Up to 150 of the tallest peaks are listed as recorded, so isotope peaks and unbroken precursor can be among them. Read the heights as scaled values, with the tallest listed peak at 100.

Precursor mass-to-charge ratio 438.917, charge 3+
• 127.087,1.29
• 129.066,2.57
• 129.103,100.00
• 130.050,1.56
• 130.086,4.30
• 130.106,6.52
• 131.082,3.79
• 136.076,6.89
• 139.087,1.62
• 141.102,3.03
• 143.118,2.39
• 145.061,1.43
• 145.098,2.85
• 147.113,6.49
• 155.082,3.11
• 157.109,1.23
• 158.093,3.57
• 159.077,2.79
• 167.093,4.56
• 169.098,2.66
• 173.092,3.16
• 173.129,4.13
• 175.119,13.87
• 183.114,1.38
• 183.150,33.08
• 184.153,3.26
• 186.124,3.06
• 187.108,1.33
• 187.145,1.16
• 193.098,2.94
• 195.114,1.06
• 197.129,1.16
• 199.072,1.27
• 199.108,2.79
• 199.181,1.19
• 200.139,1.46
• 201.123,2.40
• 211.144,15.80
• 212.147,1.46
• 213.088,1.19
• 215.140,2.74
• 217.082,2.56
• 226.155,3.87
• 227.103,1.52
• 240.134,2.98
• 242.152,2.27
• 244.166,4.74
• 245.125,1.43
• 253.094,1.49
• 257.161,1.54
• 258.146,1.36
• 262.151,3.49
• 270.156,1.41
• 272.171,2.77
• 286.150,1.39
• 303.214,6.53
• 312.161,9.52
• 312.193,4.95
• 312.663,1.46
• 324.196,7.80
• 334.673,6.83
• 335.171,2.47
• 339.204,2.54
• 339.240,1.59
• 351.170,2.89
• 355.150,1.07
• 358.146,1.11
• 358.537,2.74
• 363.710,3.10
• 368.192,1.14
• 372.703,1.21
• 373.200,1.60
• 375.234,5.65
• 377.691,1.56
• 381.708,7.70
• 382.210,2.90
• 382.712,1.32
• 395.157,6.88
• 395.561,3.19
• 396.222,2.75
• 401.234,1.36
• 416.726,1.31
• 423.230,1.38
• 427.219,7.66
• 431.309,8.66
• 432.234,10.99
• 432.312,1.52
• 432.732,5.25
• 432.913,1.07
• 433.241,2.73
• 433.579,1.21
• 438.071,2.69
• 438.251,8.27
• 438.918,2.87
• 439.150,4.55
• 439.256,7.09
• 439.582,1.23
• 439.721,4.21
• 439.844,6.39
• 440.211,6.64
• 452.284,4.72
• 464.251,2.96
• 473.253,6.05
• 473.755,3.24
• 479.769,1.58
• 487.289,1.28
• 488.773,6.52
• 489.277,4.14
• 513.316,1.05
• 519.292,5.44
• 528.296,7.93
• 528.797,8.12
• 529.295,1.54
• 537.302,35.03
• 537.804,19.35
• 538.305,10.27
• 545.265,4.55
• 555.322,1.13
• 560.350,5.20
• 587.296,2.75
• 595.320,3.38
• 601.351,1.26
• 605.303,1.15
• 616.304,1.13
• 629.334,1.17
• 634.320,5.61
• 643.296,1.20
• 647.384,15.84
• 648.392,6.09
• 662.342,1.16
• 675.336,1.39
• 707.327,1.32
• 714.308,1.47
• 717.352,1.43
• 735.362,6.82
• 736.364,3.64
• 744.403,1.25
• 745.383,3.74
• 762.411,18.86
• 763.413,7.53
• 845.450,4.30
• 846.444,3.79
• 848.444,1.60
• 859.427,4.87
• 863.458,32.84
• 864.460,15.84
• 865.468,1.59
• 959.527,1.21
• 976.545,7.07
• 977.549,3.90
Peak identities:
147.113,y1
303.214,y2
431.309,y3
560.350,y4
647.384,y5
324.196,y5^2
762.411,y6
381.708,y6^2
863.458,y7
432.234,y7^2
976.545,y8
488.773,y8^2
537.302,y9^2
358.537,y9^3
601.351,y10^2
401.234,y10^3
242.152,b2
339.204,b3
452.284,b4
129.103,y1-H2O
130.086,y1-NH3
744.403,y6-H2O
745.383,y6-NH3
372.703,y6-H2O^2
373.200,y6-NH3^2
845.450,y7-H2O
423.230,y7-H2O^2
479.769,y8-H2O^2
528.296,y9-H2O^2
432.913,p-H2O^3
438.918,p^3
312.193,internal-PLT
339.240,internal-KPL
427.219,internal-PLTD
643.296,internal-PLTDSE
130.106,y1-H2O iso1
382.210,y6^2 iso1
382.712,y6^2 iso2
432.312,y3 iso1
432.732,y7^2 iso1
489.277,y8^2 iso1
528.797,y9-H2O^2 iso1
529.295,y9-H2O^2 iso2
537.804,y9^2 iso1
538.305,y9^2 iso2
648.392,y5 iso1
763.413,y6 iso1
864.460,y7 iso1
865.468,y7 iso2
977.549,y8 iso1
Shortlist: {"[+42.0106]-AKPLTDSEKRK": 0.99}
Modifications: acetylation on the N-terminus; Calculated monoisotopic mass: 1313.7303 Da; Matched intensity: 56%; Backbone bonds with an ion: 10 of 10; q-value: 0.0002; Order not fixed by the main ion series: none

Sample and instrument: The sample was sourced from Homo sapiens. Recorded for this sample: material: lens fiber cells; extract: urea-insoluble fraction. Proteolysis was carried out with trypsin. Peptides were fragmented with HCD and the spectra were recorded on Q Exactive.